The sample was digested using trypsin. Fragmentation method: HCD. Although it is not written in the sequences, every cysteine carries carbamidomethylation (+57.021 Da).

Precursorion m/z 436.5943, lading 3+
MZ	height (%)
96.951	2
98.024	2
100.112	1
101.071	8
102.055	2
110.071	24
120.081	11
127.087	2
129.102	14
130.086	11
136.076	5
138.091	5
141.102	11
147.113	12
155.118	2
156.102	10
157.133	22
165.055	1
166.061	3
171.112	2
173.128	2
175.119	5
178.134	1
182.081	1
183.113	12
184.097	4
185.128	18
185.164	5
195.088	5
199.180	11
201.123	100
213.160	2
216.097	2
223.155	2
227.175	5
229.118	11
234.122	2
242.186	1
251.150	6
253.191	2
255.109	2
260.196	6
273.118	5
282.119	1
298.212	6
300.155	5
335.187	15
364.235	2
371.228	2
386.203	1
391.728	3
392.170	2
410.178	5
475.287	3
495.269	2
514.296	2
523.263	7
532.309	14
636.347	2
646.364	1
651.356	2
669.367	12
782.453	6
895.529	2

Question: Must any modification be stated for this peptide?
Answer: No, nothing to report.

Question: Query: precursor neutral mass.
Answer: A neutral mass of 1306.761 Da follows from (m/z − 1.00728) × 3.

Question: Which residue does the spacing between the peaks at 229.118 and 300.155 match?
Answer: A gap of 71.037 fits alanine (A), residue mass 71.037.

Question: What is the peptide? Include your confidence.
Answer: DLALILHGSQLK
Certainty: high, 99%

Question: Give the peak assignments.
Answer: imm(Q) at 101.071 | imm(H) at 110.071 | y1-H2O at 129.102 | y1-NH3 at 130.086 | y1 at 147.113 | internal-LA-CO at 157.133 | internal-LA at 185.128 | internal-HG at 195.088 | internal-LI-CO at 199.180 | a2 at 201.123 | internal-SQ at 216.097 | internal-LH-CO at 223.155 | internal-LI at 227.175 | b2 at 229.118 | y2-H2O at 242.186 | internal-LH at 251.150 | internal-GSQ-H2O at 255.109 | y2 at 260.196 | internal-GSQ at 273.118 | internal-HGS at 282.119 | internal-LAL at 298.212 | b3 at 300.155 | y6++ at 335.187 | internal-ILH at 364.235 | y3-NH3 at 371.228 | internal-GSQL at 386.203 | y7++ at 391.728 | internal-HGSQ at 410.178 | y4 at 475.287 | y5-H2O at 514.296 | y5 at 532.309 | y6-H2O at 651.356 | y6 at 669.367 | y7 at 782.453 | y8 at 895.529